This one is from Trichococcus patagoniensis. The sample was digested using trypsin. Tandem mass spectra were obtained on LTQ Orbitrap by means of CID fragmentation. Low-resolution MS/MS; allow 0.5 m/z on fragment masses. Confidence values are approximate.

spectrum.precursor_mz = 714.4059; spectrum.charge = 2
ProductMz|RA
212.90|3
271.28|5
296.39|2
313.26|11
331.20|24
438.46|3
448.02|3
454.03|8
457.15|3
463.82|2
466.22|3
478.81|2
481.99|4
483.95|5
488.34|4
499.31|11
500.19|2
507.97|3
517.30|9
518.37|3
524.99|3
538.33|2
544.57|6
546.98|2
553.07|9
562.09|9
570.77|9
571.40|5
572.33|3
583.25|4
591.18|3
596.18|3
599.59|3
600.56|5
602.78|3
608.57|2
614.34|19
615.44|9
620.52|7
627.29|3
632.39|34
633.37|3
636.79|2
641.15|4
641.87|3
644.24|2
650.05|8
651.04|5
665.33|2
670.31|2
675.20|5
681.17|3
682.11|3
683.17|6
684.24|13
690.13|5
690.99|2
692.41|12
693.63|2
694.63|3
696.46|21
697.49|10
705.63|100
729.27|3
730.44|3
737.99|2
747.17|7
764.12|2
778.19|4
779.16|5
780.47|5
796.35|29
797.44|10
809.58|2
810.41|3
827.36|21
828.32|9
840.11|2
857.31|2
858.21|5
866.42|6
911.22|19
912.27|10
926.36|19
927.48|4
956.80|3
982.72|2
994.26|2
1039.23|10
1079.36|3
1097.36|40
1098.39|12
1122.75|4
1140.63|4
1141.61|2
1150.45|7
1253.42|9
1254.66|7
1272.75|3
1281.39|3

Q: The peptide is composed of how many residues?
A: 12 residues in total.

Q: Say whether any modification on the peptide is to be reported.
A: No, none.

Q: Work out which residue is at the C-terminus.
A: Arginine, written R.

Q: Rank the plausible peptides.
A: VLQIVKDDADRR - 99%

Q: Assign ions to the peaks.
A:
212.90: b2
331.20: y2
454.03: b4
517.30: y4
518.37: y4 iso1
553.07: b5
632.39: y5
633.37: y5 iso1
681.17: b6
705.63: precursor-H2O++
747.17: y6
778.19: b7-H2O
796.35: b7
797.44: b7 iso1
857.31: y7-H2O
858.21: y7-NH3
911.22: b8
912.27: b8 iso1
1079.36: b10-H2O
1097.36: b10
1098.39: b10 iso1
1253.42: b11

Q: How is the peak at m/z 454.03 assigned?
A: m/z 454.03, ion b4, the first 4 residues (VLQI), charge 1+.

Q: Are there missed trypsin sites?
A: No cut occurred after K6 and R11, so the count is 2.

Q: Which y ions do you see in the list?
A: y2, y4, y5 and y6.